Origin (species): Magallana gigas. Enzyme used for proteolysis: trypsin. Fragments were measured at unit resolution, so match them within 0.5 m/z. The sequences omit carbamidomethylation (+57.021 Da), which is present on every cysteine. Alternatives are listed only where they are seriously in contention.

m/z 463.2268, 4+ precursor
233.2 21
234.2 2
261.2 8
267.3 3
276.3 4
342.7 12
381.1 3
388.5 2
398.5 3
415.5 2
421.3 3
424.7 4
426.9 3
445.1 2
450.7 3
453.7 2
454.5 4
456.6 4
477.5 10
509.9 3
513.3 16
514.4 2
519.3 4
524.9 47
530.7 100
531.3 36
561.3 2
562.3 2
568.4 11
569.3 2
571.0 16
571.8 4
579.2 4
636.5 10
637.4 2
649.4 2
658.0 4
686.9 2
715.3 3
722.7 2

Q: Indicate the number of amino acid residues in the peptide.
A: Its length is 15 residues.

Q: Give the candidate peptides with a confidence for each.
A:
- FICGTMDIHKELEEK (confidence 0.99)

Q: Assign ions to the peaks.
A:
| m/z | ion |
|---|---|
| 276.3 | y2 |
| 513.3 | y8 2+ |
| 342.7 | y8 3+ |
| 571.0 | y9 2+ |
| 636.5 | y10 2+ |
| 686.9 | y11 2+ |
| 477.5 | y12 3+ |
| 530.7 | y13 3+ |
| 568.4 | y14 3+ |
| 261.2 | b2 |
| 421.3 | b3 |
| 579.2 | b5 |
| 524.9 | y13-H2O 3+ |
| 233.2 | a2 |